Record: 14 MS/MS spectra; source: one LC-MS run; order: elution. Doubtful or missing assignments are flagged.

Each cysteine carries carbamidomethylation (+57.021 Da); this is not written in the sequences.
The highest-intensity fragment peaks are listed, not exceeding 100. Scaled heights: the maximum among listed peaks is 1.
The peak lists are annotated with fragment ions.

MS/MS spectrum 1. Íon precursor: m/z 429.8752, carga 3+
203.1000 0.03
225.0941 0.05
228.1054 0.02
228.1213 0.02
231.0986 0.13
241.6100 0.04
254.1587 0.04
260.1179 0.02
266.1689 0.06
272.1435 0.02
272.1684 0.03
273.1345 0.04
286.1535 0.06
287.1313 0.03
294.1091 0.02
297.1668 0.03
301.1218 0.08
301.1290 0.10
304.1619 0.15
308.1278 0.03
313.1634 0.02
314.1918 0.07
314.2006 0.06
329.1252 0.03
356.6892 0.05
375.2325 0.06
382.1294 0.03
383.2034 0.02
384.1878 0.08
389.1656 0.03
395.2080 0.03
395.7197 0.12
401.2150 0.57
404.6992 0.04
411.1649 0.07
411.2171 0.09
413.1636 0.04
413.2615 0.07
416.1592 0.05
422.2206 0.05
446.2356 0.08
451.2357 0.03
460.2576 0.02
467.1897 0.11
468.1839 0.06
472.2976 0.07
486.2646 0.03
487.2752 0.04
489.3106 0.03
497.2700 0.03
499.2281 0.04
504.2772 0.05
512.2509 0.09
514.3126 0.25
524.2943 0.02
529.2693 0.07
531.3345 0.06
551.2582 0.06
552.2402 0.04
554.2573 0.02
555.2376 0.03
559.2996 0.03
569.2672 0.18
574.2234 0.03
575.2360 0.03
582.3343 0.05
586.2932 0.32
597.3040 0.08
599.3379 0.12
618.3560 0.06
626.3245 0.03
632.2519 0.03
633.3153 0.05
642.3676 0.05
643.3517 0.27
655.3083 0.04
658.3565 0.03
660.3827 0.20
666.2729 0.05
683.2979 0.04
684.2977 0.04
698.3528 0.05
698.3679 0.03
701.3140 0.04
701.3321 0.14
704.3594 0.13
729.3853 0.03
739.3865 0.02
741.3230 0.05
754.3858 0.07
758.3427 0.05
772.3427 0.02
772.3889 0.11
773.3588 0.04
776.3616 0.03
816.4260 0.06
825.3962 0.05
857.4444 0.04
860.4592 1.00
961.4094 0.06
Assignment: no peptide assigned

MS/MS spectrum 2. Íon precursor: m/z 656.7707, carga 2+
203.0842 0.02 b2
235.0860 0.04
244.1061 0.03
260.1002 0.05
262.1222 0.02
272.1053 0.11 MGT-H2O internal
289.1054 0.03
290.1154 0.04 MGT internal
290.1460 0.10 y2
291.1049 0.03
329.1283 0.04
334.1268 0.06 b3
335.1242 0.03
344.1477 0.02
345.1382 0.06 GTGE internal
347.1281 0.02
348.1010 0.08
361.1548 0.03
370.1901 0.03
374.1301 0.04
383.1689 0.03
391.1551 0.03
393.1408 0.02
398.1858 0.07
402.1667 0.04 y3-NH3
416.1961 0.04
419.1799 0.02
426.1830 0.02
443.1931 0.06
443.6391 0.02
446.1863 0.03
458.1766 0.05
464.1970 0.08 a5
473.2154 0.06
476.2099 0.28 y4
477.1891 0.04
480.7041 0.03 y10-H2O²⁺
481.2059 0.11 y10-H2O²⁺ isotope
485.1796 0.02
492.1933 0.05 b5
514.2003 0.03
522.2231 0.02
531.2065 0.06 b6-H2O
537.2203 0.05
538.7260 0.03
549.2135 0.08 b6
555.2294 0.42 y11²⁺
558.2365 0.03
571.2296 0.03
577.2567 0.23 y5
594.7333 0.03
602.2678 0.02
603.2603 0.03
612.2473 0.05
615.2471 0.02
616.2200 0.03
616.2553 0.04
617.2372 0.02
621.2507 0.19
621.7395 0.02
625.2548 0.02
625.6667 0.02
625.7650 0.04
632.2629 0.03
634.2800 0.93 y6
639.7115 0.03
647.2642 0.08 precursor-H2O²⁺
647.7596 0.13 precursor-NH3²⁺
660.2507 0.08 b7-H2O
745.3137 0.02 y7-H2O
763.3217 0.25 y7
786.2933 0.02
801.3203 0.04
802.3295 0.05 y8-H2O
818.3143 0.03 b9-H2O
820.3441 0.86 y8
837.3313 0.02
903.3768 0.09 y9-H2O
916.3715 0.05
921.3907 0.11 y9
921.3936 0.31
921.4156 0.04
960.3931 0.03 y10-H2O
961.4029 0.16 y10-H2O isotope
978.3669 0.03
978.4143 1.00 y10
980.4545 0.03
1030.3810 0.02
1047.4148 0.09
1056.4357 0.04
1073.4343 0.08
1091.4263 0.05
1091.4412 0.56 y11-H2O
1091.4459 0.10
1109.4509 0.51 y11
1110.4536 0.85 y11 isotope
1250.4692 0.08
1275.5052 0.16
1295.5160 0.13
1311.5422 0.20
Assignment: AMMGTGEGTGEDR at M+1
How sure: 90%
Alternative assignments: none
Modifications: none

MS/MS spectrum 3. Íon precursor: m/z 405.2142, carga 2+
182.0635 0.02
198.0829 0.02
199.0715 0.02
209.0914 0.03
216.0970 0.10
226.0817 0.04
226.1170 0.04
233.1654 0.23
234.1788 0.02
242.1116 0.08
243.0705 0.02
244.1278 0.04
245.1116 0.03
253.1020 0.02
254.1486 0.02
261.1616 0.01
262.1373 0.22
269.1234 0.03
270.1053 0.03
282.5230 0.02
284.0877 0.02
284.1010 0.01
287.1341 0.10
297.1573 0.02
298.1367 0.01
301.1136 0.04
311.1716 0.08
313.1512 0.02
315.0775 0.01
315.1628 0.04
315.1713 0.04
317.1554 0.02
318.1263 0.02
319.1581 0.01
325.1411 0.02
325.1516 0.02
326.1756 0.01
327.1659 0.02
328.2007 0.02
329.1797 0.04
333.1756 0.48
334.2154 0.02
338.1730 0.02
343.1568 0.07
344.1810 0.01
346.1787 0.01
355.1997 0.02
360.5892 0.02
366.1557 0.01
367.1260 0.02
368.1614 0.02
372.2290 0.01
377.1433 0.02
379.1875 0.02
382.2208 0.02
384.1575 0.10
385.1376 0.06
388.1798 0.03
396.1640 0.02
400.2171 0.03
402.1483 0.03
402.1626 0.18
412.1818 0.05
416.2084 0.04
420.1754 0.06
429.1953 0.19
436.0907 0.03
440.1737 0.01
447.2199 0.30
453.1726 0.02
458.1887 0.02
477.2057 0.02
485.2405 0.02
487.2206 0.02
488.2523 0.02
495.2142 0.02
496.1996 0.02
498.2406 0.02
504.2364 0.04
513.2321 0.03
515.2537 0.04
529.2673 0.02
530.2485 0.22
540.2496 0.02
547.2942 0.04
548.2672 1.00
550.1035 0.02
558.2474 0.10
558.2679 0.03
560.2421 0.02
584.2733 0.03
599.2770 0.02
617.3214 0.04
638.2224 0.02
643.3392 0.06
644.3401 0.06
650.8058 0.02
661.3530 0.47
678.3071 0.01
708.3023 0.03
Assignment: none found

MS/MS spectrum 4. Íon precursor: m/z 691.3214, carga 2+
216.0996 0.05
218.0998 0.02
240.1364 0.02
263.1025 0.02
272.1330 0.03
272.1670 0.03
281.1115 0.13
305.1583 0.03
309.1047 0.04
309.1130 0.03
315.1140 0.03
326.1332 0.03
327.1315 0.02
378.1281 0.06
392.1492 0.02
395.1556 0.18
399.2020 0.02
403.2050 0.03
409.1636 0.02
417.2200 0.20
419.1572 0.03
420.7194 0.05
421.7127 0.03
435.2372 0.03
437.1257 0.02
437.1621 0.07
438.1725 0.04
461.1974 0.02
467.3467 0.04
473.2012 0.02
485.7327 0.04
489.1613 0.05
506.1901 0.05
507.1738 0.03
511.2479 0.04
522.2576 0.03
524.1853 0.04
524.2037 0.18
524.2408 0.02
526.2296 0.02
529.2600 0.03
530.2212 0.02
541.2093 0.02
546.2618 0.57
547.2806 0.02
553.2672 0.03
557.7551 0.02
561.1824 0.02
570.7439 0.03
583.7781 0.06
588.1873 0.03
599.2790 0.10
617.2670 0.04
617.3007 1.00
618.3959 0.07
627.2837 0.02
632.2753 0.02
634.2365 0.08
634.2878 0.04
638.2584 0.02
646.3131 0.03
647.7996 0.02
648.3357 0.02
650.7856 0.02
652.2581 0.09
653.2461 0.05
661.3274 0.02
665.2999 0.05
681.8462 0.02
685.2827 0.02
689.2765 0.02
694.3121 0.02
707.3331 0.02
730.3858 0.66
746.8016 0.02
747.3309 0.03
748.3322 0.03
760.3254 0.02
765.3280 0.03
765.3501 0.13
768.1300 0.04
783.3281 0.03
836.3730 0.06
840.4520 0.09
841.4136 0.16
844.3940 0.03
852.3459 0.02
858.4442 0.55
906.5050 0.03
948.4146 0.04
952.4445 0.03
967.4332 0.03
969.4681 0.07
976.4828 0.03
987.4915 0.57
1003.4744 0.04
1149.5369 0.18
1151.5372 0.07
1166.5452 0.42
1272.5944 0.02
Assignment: no reliable match

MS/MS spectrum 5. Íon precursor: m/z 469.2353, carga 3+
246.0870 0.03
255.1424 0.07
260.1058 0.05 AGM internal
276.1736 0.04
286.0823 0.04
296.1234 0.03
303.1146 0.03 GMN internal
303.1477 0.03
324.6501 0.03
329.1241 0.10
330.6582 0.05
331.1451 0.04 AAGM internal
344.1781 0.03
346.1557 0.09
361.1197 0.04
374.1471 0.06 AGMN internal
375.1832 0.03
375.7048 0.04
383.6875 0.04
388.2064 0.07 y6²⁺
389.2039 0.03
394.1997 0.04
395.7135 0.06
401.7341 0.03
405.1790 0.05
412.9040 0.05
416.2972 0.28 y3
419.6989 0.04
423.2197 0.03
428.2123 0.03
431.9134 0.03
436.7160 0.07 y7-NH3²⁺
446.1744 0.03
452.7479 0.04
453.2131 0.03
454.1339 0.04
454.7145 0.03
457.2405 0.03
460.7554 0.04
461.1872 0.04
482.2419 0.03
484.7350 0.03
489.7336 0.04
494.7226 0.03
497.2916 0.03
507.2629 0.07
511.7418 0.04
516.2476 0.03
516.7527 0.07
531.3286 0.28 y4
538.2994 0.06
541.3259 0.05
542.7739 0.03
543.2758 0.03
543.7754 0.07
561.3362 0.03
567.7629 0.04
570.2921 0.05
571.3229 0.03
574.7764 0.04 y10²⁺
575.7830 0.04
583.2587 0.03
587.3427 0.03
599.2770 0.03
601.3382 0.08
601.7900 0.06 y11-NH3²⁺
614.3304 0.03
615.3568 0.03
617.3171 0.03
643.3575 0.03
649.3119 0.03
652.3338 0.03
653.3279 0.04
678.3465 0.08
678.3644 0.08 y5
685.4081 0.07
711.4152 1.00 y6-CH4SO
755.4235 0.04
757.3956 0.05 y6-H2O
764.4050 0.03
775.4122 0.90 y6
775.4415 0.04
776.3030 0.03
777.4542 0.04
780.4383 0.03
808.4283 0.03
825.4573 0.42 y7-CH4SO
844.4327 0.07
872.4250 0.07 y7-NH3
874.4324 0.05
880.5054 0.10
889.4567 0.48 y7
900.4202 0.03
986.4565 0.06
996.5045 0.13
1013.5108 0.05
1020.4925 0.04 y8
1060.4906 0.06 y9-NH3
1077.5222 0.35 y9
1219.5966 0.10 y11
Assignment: SVAAGMNPM(ox)DLKR
How sure: 99%
Alternative assignments: none
Modifications: oxidation on M9; Protein: Chaperonin GroEL (groEL, B8H163)

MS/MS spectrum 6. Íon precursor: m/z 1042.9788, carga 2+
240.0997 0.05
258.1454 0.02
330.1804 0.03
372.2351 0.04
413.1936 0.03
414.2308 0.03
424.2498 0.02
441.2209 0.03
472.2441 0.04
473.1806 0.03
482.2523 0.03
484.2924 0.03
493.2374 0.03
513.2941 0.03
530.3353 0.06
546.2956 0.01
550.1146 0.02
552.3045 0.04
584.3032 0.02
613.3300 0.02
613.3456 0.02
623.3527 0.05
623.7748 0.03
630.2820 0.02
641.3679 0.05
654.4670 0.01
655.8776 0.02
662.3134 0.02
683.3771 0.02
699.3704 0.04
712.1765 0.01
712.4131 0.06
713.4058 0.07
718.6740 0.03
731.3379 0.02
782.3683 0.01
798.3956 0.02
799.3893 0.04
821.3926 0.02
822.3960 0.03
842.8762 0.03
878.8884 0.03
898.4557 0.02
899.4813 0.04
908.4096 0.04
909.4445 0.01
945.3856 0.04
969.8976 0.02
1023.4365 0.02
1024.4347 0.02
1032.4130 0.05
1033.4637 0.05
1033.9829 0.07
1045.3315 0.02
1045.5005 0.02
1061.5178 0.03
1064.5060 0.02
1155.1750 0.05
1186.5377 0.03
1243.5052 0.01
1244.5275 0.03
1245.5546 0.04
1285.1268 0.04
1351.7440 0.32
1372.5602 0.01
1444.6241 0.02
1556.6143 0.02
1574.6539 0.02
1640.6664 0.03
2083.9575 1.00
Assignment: no reliable match

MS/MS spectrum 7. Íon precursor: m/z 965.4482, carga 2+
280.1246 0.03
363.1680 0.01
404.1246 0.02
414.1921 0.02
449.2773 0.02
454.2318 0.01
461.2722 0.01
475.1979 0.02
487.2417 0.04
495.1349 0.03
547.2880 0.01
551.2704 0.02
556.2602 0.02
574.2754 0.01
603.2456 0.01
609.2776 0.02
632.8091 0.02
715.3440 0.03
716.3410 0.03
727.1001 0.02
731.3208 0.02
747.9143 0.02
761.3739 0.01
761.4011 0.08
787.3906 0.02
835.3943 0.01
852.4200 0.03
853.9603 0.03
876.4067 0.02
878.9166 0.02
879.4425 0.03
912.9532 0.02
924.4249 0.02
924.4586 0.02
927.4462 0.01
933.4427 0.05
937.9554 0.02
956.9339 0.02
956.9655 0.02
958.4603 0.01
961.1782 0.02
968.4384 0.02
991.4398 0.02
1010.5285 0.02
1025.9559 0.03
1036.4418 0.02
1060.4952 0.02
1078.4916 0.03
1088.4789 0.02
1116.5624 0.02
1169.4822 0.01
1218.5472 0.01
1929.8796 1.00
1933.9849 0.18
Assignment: none found

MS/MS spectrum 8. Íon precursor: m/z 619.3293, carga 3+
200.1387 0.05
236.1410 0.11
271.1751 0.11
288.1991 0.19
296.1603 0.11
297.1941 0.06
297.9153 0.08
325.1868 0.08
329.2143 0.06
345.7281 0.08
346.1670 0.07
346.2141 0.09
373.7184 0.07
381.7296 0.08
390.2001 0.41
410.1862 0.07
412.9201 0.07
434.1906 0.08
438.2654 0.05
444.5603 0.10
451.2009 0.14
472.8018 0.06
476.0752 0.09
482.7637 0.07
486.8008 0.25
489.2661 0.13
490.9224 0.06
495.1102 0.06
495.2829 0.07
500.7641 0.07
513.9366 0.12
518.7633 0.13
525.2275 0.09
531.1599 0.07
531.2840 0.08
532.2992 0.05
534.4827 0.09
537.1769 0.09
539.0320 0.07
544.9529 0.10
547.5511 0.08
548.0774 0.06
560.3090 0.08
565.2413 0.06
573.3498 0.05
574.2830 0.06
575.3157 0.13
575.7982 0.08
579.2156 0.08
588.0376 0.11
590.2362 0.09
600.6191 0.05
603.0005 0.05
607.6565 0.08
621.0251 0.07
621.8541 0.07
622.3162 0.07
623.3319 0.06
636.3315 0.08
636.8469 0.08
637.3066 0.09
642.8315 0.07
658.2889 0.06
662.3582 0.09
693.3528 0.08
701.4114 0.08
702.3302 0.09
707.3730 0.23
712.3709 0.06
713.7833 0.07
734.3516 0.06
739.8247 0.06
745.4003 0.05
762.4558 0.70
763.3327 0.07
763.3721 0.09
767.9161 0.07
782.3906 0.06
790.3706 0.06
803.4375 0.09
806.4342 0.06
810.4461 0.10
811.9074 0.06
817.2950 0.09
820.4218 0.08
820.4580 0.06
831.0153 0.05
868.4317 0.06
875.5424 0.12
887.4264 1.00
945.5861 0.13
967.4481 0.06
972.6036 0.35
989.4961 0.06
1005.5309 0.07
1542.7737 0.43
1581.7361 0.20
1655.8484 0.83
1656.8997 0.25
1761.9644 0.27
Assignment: none found

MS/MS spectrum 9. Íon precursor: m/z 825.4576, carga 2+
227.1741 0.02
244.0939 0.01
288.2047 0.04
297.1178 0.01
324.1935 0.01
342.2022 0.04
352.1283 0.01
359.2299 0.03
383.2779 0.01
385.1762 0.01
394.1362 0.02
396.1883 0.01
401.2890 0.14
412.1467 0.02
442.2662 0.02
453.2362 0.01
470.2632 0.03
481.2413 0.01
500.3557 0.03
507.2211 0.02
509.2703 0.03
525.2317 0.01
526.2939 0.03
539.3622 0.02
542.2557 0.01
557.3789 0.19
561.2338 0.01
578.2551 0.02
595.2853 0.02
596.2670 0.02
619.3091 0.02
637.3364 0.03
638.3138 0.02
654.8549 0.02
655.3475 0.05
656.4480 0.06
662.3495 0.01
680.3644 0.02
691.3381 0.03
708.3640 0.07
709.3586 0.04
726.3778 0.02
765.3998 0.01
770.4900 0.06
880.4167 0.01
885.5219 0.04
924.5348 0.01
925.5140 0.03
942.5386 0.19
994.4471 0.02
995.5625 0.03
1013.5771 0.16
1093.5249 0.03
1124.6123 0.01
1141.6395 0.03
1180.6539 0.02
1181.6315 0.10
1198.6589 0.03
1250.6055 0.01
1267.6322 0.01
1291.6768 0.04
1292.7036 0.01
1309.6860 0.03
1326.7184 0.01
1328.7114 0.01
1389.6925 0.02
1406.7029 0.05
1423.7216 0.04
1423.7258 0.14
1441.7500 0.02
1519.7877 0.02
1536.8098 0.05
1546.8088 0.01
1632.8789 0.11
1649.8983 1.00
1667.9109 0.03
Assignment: no reliable match

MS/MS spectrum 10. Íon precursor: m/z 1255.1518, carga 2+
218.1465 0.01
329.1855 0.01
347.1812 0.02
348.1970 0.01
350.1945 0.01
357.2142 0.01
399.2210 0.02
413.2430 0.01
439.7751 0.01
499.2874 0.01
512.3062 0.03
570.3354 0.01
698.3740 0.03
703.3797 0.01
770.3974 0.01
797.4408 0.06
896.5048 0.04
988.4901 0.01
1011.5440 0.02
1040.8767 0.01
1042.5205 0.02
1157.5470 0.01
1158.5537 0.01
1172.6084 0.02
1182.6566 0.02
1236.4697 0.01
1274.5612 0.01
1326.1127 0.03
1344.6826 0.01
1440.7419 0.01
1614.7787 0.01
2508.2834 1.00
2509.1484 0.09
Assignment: unidentified

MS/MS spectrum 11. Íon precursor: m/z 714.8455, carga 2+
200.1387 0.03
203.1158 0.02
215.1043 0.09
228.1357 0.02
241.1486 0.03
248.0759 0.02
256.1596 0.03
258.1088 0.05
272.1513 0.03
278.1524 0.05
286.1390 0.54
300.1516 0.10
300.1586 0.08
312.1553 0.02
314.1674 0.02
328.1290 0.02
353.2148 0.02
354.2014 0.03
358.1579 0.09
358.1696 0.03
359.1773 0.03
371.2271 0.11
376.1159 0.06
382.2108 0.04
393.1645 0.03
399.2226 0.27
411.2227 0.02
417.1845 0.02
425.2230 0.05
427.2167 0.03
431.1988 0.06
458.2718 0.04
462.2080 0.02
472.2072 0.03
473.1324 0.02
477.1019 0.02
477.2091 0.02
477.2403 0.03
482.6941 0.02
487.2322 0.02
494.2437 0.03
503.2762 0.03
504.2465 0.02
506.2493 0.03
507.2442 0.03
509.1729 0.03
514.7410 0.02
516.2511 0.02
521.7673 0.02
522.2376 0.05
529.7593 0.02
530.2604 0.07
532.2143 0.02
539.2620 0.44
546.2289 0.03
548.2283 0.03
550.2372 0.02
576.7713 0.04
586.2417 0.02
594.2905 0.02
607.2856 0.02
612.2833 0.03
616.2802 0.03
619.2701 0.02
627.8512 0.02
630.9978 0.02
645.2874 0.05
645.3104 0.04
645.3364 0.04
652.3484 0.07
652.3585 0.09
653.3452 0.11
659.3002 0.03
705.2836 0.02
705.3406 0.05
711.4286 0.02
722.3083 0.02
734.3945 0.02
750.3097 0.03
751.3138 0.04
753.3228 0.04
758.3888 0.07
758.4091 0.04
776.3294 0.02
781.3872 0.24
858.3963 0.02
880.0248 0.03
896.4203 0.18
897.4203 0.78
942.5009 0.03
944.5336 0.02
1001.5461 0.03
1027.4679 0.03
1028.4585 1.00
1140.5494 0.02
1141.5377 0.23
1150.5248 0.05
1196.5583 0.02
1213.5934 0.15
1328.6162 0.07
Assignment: no reliable match
Seems to contain ions of: VDALMDEINFMK (2+, m/z 713.34): 215.1043 (b2) | 278.1524 (y2) | 286.1390 (b3) | 399.2226 (b4) | 425.2230 (y3) | 530.2604 (b5) | 539.2620 (y4) | 645.2874 (b6) | 652.3484 (y5) | 781.3872 (y6) | 896.4203 (y7) | 1140.5494 (y9)

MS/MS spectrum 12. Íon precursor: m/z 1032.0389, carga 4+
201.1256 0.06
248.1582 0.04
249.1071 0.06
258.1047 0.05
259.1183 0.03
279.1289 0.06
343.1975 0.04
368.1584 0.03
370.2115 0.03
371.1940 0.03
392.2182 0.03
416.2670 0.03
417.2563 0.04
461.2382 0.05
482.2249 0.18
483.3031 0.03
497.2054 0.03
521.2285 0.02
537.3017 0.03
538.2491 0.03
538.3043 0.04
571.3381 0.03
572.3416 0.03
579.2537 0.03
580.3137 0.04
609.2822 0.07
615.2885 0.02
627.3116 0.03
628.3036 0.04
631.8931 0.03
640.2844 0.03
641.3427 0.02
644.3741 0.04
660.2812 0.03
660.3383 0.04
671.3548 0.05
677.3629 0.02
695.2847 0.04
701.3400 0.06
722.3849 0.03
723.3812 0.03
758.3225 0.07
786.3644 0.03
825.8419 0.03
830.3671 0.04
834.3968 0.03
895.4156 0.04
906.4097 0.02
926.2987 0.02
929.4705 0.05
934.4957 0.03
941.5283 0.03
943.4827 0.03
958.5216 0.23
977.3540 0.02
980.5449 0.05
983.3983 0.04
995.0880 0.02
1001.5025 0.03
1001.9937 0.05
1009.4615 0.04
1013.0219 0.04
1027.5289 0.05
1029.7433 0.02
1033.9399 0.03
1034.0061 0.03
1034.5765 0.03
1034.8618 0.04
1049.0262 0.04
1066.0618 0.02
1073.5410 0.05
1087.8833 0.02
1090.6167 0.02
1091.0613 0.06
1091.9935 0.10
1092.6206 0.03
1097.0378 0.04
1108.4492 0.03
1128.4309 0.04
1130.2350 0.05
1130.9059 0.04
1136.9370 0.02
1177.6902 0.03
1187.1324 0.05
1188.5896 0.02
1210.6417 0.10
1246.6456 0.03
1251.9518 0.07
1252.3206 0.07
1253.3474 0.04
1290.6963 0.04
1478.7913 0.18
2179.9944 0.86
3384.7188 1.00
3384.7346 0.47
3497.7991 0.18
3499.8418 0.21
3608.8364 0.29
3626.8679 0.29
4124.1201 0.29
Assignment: unknown

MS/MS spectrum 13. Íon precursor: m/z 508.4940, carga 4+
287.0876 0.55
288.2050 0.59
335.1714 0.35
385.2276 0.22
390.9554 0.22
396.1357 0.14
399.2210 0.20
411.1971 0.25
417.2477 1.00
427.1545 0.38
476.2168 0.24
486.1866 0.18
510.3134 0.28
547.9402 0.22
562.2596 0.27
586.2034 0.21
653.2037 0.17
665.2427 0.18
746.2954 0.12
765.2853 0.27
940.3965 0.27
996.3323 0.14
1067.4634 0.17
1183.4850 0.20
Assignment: not identified

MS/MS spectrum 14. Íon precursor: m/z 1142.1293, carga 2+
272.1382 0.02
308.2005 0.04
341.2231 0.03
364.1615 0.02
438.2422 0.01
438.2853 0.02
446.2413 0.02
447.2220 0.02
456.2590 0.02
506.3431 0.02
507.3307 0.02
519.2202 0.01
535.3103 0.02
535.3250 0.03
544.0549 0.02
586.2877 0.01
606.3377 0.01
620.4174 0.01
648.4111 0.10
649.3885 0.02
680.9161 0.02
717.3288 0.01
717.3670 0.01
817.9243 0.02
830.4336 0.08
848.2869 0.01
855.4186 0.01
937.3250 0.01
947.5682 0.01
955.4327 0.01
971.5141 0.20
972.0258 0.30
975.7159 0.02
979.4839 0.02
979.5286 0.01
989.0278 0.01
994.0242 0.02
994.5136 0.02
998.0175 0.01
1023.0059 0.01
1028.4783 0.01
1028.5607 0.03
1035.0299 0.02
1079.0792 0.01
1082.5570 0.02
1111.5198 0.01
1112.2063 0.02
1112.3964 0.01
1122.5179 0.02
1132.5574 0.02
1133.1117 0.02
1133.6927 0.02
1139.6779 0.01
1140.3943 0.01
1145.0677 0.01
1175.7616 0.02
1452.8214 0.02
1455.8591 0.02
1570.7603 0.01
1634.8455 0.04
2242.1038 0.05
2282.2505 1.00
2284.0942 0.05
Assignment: none found

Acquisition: The sample was prepared from Caulobacter vibrioides NA1000. Sample conditions: strain: NA1000; material: whole cells. The peptides result from digestion with trypsin. Instrument = timsTOF Pro.